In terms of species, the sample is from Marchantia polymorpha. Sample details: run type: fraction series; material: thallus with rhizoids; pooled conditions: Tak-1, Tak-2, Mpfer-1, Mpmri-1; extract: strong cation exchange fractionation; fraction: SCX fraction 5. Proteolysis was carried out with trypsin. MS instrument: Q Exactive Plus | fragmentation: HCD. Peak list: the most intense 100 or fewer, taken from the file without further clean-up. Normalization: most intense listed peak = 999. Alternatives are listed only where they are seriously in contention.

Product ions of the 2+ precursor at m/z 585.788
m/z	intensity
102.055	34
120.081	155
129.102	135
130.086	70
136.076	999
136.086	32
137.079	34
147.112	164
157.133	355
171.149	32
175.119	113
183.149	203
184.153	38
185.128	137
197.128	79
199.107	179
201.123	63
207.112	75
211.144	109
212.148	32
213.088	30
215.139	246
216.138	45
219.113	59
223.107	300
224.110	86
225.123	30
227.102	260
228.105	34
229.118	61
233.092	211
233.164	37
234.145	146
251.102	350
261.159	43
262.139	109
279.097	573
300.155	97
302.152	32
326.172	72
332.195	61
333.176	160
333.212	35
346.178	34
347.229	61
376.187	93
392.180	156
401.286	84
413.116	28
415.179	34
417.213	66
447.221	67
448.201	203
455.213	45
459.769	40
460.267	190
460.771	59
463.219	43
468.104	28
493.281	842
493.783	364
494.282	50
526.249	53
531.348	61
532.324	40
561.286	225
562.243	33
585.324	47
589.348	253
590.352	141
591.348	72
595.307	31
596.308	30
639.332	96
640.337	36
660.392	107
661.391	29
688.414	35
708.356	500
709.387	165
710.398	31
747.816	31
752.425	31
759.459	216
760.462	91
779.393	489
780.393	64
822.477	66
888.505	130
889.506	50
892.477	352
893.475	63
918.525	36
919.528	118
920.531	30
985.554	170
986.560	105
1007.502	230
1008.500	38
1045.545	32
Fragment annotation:
immonium Y 136.08
b2 279.10
y6 708.36
y7 779.39
y8 892.48
a2 251.10
y9 1007.50
y5 561.29
y4 448.20
y1 147.11
y3 333.18
b3 392.18
immonium F 120.08
y1-H2O 129.10
y2 262.14
int(DLA) 300.16
int(FLD) 376.19
y1-NH3 130.09
int(DLAF) 447.22
y7 iso1 780.39
y8 iso1 893.48
int(LAF) 332.20
b4 463.22
y9 iso1 1008.50
immonium Y iso1 137.08
int(LDAD) 415.18
Sequence: YDLAFLDADK, secure
Molecular formula: C54H79N11O18
Backbone bonds with an ion: 9 of 9
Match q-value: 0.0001
From protein: Caffeoyl-CoA O-methyltransferase (AXG93_3822s1390, A0A176WLH5)
Organism: Marchantia polymorpha
Neutral mass: 1169.561 Da
Residues whose order the peaks leave open: none